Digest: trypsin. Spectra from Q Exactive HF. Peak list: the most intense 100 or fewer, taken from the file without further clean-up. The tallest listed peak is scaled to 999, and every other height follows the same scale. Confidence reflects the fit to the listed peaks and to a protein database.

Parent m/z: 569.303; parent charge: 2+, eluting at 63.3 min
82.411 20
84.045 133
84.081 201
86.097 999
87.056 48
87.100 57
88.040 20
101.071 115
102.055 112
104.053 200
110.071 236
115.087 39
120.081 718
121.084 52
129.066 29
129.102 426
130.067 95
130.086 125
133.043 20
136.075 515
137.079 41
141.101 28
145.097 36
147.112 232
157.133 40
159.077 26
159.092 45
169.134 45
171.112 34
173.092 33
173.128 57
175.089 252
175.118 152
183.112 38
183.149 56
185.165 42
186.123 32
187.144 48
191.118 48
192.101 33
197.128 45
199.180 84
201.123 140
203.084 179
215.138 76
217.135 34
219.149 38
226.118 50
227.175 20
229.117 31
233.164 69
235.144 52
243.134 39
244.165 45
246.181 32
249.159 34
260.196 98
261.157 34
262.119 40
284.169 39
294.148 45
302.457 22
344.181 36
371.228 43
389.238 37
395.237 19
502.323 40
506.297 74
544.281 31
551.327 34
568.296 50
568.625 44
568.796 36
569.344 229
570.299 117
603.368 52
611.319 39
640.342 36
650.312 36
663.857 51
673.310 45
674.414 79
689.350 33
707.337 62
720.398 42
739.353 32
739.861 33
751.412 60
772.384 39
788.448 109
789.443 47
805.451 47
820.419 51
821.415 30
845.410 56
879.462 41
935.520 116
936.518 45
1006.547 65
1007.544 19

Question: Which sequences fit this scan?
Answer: MAFNATLEIK
Reliability: secure, 99%

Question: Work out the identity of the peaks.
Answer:
147.112,y_1
260.196,y_2
389.238,y_3
502.323,y_4
603.368,y_5
788.448,y_7
935.520,y_8
1006.547,y_9
203.084,b_2
129.102,y_1-18
130.086,y_1-17
371.228,y_3-18
175.089,a_2
145.097,int. AT-28
173.092,int. AT
187.144,int. TL-28
197.128,int. TL-18
215.138,int. TL
243.134,int. LE
262.119,int. FN
344.181,int. TLE
84.045,imm E-18
84.081,imm K-17
86.097,imm L/I
87.056,imm N
102.055,imm E
104.053,imm M
120.081,imm F
87.100,imm L/I iso1
121.084,imm F iso1
936.518,y_8 iso1
1007.544,y_9 iso1